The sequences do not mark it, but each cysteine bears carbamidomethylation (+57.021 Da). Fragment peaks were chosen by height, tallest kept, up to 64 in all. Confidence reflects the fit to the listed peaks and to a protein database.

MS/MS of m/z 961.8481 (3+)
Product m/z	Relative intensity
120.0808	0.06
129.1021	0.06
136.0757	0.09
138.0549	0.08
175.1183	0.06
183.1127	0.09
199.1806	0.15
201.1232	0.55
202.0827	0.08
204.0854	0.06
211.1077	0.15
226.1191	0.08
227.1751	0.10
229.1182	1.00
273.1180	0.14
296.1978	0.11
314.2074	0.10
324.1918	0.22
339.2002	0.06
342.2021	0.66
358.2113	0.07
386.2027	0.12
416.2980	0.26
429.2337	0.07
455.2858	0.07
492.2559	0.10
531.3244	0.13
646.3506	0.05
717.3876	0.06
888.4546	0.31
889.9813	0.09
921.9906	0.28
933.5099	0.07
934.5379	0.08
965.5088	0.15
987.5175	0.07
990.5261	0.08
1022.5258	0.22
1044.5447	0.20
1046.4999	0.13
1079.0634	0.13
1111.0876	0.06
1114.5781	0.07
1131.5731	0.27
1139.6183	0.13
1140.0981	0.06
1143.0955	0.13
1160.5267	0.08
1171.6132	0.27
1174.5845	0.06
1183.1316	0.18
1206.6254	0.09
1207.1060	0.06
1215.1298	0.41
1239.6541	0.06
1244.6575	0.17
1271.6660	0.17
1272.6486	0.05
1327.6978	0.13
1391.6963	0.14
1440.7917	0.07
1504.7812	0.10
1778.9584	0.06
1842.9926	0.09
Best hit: EVILSGGAINSPQLLM[Oxidation]LSGVGNADDLRK
How sure: confident, 99%
Molecular formula: C123H211N35O42S; Monoisotopic mass: 2882.5172 Da; Precursor mass error: +1.8 ppm; Explained intensity: 82%; Cleavages seen: 21 of 27; Protein: Choline dehydrogenase, mitochondrial (Chdh, Q8BJ64); Species: Mus musculus; Neutral mass: 2882.522 Da; Residues the ladder does not order: E1-V2, P12-L14, G21-N22, L26-K28
Peak identities: 129.1021 is y1-H2O, 199.1806 is int(IL-CO), 201.1232 is a2, 202.0827 is int(NS), 211.1077 is b2-H2O, 226.1191 is int(PQ), 227.1751 is int(IL), 229.1182 is b2, 273.1180 is int(SGGA), 314.2074 is a3, 324.1918 is b3-H2O, 339.2002 is int(PQL), 342.2021 is b3, 386.2027 is int(AINS), 416.2980 is y3, 455.2858 is b4, 531.3244 is y4, 646.3506 is y5, 717.3876 is y6, 888.4546 is y8, 921.9906 is y17++, 933.5099 is y18-CH4SO++, 965.5088 is y18++, 987.5175 is y9, 990.5261 is y19-CH4SO++, 1022.5258 is y19++, 1044.5447 is y10, 1079.0634 is y20++, 1114.5781 is y21++, 1131.5731 is y11, 1143.0955 is y22++, 1171.6132 is y23++, 1183.1316 is y24-CH4SO++, 1206.6254 is y24-NH3++, 1215.1298 is y24++, 1244.6575 is y12, 1271.6660 is y25++, 1327.6978 is y13-CH4SO, 1391.6963 is y13, 1504.7812 is y14, 1842.9926 is y17

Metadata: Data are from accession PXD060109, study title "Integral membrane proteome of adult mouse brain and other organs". Derived from Mus musculus. Sample details: genotype: wild type; material: kidney; extract: integral membrane fraction (carbonate-extracted); time: adult. The digestion used trypsin.